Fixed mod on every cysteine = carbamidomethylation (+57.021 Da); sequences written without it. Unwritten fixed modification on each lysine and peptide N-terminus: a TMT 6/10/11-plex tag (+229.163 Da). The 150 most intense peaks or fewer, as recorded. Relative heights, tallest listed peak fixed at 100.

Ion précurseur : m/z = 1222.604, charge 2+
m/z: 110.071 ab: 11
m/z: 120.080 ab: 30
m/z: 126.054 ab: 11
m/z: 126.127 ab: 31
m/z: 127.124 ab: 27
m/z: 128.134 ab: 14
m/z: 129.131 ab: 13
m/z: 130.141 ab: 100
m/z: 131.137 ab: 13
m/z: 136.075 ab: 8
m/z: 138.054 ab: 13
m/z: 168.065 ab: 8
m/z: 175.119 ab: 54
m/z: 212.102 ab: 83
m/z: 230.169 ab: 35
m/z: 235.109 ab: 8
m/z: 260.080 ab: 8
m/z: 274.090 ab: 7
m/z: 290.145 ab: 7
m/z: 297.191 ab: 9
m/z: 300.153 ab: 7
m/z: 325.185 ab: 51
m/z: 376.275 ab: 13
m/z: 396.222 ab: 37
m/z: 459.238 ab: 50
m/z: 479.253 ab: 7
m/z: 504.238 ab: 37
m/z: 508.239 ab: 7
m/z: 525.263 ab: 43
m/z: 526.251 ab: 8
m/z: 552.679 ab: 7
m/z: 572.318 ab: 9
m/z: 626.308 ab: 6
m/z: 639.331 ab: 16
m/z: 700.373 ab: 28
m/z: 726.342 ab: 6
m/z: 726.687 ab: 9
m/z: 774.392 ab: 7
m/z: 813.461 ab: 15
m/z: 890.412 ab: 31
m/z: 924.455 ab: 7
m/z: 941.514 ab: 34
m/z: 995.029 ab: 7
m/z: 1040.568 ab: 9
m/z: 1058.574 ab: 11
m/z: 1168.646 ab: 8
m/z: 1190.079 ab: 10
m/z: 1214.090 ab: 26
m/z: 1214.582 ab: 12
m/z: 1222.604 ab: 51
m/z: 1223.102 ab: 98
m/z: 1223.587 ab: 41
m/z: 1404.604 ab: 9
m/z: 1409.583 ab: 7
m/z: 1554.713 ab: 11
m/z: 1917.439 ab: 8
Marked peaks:
- reporter, 126.127
- reporter, 127.124
- reporter, 128.134
- reporter, 129.131
- reporter, 130.141
- reporter, 131.137
- y1, 175.119
- tag ion, 230.169
- LAD internal, 300.153
- b2, 459.238
- y4, 504.238
- b3, 572.318
- b4, 700.373
- b5, 813.461
- y8, 890.412
- b6, 941.514
- b7, 1040.568
- b8, 1168.646
- precursor-NH3^2, 1214.090
- precursor-NH3^2 iso1, 1214.582
- precursor^2, 1222.604
- precursor^2 iso1, 1223.102
- y13, 1404.604
Proposed peptide: NDLQLQVQAEADSLADAEER
Posterior probability: 0.90
Runners-up: n/a
Chemical formula: C98[13C]4H167N28[15N]O40
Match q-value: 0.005
From protein: Myosin-1 (MYH1, P12882)
Protein positions: 889-908
Organism: Homo sapiens

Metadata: Species sampled: Homo sapiens. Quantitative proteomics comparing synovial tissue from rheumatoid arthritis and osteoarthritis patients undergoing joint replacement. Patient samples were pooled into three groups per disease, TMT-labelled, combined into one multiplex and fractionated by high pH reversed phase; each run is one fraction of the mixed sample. Experimental condition: run type: fraction series; material: synovial tissue; mixed groups: rheumatoid arthritis pools and osteoarthritis pools; extract: high pH reversed-phase peptide fraction. The digesting enzyme was trypsin. Instrument: Q Exactive; fragmentation: HCD.